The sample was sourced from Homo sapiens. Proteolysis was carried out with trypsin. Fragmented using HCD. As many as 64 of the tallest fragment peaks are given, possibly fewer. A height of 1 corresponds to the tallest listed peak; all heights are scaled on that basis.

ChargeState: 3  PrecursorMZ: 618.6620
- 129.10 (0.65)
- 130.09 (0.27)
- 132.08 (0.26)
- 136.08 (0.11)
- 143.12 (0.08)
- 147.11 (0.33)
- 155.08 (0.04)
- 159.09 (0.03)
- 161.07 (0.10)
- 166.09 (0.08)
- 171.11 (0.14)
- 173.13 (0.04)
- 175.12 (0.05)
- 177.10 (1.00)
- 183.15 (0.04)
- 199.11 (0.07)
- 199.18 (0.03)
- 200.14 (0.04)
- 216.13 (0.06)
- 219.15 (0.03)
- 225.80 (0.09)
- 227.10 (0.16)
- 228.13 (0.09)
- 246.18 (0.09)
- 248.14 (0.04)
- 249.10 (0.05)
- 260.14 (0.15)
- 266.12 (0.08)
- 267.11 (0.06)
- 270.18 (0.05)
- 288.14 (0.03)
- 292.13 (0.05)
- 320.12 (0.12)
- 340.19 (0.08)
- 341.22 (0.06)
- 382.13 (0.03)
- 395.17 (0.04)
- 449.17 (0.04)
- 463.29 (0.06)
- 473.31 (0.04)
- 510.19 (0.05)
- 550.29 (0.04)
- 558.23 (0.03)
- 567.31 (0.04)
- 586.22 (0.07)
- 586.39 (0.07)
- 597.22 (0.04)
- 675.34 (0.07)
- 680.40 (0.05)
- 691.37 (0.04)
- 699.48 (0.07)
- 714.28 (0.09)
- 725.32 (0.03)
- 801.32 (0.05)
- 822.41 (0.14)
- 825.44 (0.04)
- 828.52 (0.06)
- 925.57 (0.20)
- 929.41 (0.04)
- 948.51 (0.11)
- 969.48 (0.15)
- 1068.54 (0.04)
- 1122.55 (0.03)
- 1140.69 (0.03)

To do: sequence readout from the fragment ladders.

Given a precursor m/z of 618.6620 and a charge of 3+, the neutral mass equals 1852.964 Da.

y ions, from the C-terminus, starting at water plus a proton (19.018):
y1 147.11: +128.09 = K
y2 246.18: +99.07 = V
y4 473.31: +227.13 = a mass that would fit A + R, or L/I + N, or Q + V
y5 586.39: +113.08 = L/I
y6 699.48: +113.09 = L/I
y7 828.52: +129.04 = E
y8 925.57: +97.05 = P
y10 1140.69: +215.12 = a mass that would fit K + S
Spacing between the final y ion and MH+: 713.28 = a gap of unknown composition

b ions: N-terminus first, starting mass one proton (1.007):
b ion 320.12: +319.11 = a gap of unknown composition
b ion 449.17: +129.05 = E
b ion 586.22: +137.05 = H
b ion 714.28: +128.06 = Q
b ion 801.32: +87.04 = S
b ion 929.41: +128.09 = K

These singly charged ions give only part of the sequence: [gap 319.11]EHQSKPELL[gap 227.13]VK. L stands for leucine or isoleucine, which have the same mass.

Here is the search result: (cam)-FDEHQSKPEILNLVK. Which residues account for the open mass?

(cam)-FD weighs 319.117, for the gap of 319.11.
NL weighs 227.127, for the gap of 227.13.
Whole peptide: calculated 1852.968 Da, measured 1852.964.

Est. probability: 0.90
Fragment annotation:
177.10 → a1
129.10 → y1-H2O
147.11 → y1
130.09 → y1-NH3
925.57 → y8
227.10 → int(PE)
320.12 → b2
246.18 → y2
714.28 → b5
228.13 → int(LN)
340.19 → int(PEI)
266.12 → int(HQ)
699.48 → y6
586.22 → b4
586.39 → y5
199.11 → int(PE-CO)
828.52 → y7
216.13 → int(SK)
267.11 → int(EH)
341.22 → int(ILN)
463.29 → y8^2+
680.40 → int(PEILNL)
801.32 → b6
292.13 → a2
249.10 → int(EH-H2O)
510.19 → int(DEHQ)
200.14 → int(LN-CO)
825.44 → y14^2+
473.31 → y4
449.17 → b3
567.31 → int(PEILN)
395.17 → int(EHQ)
929.41 → b7
1140.69 → y10
382.13 → int(DEH)
558.23 → a4